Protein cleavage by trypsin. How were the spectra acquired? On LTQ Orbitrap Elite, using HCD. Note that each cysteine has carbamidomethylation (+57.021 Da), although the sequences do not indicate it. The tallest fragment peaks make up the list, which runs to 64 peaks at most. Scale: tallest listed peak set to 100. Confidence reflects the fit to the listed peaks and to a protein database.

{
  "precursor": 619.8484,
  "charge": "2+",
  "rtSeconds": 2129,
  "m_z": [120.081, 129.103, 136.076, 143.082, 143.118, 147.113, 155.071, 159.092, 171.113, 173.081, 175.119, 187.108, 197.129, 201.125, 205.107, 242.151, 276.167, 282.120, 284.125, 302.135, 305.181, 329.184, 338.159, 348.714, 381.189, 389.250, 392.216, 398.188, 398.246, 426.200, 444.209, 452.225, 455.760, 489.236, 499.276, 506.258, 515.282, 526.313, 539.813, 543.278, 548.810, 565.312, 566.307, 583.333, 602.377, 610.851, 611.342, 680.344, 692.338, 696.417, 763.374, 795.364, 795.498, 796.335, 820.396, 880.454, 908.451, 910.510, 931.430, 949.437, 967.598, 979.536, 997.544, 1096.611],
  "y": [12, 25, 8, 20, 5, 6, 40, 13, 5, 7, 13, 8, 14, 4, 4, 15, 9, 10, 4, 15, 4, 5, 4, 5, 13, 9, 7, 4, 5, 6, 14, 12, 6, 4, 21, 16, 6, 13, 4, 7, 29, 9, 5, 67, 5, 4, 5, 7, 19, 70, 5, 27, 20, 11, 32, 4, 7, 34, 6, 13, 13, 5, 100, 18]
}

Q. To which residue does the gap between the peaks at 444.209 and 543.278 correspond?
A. The spacing comes out at 99.069. That corresponds to valine (V), residue mass 99.068.

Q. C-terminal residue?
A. R, that is, arginine.

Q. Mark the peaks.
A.
m/z 175.119: y1 +R
m/z 276.167: y2 +T
m/z 389.250: y3 +L
m/z 526.313: y4 +H
m/z 583.333: y5 +G
m/z 696.417: y6 +L
m/z 348.714: y6++
m/z 398.246: y7++ +V
m/z 910.510: y8 +D
m/z 455.760: y8++
m/z 997.544: y9 +S
m/z 499.276: y9++
m/z 1096.611: y10 +V
m/z 548.810: y10++
m/z 143.082: b2 +AA
m/z 242.151: b3 +V
m/z 329.184: b4 +S
m/z 444.209: b5 +D
m/z 543.278: b6 +V
m/z 566.307: y5-NH3
m/z 979.536: y9-H2O
m/z 426.200: b5-H2O
m/z 515.282: a6
m/z 143.118: internal AV-CO
m/z 171.113: internal AV
m/z 187.108: internal VS
m/z 284.125: internal VSD-H2O
m/z 302.135: internal VSD

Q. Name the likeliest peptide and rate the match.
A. {"AAVSDVLGHLTR": "high, 99%"}

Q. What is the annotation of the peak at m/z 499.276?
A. The peak at m/z 499.276 is assigned to y9++, which represents the last 9 residues (SDVLGHLTR), charge 2+.

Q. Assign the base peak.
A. m/z 997.544 corresponds to y9, i.e. the last 9 residues (SDVLGHLTR), charge 1+.

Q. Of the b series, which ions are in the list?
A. b2, b3, b4, b5 and b6.